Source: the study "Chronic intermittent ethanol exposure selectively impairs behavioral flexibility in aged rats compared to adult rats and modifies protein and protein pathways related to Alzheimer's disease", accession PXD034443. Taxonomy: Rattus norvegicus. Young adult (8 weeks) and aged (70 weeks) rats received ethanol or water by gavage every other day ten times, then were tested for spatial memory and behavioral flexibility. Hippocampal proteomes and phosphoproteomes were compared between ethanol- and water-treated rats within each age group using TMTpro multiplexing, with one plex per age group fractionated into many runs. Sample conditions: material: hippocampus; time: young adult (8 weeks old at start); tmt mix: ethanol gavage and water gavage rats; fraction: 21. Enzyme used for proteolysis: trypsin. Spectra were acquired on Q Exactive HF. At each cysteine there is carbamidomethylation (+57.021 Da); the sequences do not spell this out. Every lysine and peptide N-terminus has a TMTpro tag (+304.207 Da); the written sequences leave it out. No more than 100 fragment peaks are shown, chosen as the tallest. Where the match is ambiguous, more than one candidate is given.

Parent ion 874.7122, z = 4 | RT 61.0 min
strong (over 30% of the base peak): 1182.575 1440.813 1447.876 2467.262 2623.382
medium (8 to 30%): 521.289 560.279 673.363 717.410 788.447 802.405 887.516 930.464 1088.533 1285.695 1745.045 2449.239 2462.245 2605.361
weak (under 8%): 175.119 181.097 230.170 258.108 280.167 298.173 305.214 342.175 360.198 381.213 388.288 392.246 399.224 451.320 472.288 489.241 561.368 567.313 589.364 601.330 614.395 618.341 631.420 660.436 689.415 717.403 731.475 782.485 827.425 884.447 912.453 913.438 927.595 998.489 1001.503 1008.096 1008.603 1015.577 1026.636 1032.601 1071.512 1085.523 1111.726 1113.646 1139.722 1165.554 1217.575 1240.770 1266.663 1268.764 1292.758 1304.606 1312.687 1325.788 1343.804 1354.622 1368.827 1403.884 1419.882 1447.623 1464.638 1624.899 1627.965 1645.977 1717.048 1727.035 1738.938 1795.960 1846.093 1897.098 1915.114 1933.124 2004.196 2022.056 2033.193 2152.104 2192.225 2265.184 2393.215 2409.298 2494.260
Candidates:
#1 SEPVAVQKPTVTSVCSESAQELAEGQR (99%)
Modified residues: only the fixed ones
Mass error: +0.7 ppm
Matched intensity: 38%
Bonds covered: 24 of 26
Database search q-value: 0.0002
Residues whose order the peaks leave open: P9-T10, G25-Q26
Fragment ions:
ion	m/z
b8	1447.876
b5	788.447
b2	521.289
y10	1088.533
y8	930.464
b4	717.410
y7	802.405
y5	560.279
y6	673.363
b11	1745.045
b6	887.516
y9	1001.503
y3	360.198
a8	1419.882
y13	1464.638
y12	1304.606
y1	175.119
b12	1846.093
intact tag	305.214
b13-H2O	1915.114
b13	1933.124
y4	489.241
b10	1645.977
b3	618.341
b7	1015.577
y11	1217.575
a11	1717.048
y8-NH3	913.438
b11-H2O	1727.035
a4	689.415
b15	2192.225
internal AVQK	731.475
internal VQK	660.436
b1	392.246
y10-NH3	1071.512
y13-NH3	1447.623
y8-H2O	912.453
internal PVAVQK	927.595
internal AEG	258.108
internal PTVT	399.224
b10-H2O	1627.965